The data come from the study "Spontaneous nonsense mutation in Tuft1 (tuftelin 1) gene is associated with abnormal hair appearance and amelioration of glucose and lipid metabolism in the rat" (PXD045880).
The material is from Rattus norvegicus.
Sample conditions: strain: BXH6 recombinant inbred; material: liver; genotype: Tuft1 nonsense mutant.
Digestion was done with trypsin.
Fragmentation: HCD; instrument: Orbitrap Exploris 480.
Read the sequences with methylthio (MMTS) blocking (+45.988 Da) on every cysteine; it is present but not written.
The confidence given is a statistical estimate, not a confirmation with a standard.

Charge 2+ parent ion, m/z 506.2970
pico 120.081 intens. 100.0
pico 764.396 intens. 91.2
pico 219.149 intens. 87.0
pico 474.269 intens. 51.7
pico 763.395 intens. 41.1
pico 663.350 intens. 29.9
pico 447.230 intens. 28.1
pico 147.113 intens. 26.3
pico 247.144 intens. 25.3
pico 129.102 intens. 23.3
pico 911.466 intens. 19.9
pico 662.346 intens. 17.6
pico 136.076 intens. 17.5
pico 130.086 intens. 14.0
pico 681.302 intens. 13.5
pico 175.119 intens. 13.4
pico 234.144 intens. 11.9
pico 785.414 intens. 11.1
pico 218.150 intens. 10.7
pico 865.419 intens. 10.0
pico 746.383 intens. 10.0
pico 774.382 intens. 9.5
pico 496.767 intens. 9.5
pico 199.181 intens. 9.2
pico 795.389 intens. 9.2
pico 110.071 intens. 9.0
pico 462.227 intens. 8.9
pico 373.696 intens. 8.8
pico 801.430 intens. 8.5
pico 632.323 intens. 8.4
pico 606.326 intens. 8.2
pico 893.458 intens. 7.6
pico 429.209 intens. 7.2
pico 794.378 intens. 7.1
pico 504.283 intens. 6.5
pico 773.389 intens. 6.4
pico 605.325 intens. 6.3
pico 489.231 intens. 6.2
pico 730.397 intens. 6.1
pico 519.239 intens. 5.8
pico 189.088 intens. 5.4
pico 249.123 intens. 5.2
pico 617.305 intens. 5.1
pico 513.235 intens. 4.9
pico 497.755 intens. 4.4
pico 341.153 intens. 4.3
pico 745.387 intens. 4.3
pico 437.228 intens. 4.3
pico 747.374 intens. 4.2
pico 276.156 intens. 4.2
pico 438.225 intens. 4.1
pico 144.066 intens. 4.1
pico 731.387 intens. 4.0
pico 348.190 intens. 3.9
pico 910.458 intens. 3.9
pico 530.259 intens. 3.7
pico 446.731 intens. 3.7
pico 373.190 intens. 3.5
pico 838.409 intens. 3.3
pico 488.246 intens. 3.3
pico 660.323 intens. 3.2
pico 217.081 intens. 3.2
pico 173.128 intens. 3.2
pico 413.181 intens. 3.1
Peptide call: ILTIHSAEK (confidence 90%)
PTMs: none | Molecular formula: C45H78N12O14 | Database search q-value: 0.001 | Observed mass: 1010.579 Da
Peak annotations: imm(H) at 110.07 | y1-H2O at 129.10 | y1-NH3 at 130.09 | y1 at 147.11 | a2 at 199.18 | y2 at 276.16 | y7 at 785.41